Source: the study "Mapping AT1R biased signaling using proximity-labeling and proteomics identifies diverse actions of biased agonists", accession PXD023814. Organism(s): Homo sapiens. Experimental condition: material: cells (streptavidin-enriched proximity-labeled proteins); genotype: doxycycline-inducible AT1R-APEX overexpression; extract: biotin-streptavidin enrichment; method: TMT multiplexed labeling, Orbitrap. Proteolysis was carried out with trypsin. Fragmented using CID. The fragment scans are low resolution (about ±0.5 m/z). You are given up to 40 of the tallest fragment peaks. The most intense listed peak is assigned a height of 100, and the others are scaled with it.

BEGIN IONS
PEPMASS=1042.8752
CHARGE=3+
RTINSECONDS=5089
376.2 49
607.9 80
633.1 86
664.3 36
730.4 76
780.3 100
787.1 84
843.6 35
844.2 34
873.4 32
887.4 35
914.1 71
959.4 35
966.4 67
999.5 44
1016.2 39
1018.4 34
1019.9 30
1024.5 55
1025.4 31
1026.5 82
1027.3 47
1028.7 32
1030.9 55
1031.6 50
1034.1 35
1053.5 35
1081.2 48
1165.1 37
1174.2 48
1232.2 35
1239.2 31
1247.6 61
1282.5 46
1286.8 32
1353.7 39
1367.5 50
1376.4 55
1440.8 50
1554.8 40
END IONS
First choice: [+229.1629]-TC[+57.0215]AHLFTATINLNSANDSWFGSLK[+229.1629] [0.99]
Calculated mass: 3125.6010 Da
Explained intensity: 48%
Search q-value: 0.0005
Protein: Tight junction protein 2 (TJP2, Q9UDY2)
Protein positions: 849-872
Measured neutral mass: 3125.604 Da
Order not shown by the fragments: T1-F6, A8-N11, N16-D17, G21-L23
Peak labels:
- y1, 376.2
- y5, 780.3
- y6, 966.4
- y7, 1053.5
- y9, 1282.5
- y10, 1353.7
- y11, 1440.8
- y12, 1554.8
- y17++, 1034.1
- b6, 959.4
- b11++, 730.4
- b12++, 787.1
- b13++, 844.2
- b14++, 887.4
- b18++, 1081.2
- b19++, 1174.2
- b20++, 1247.6
- b23++, 1376.4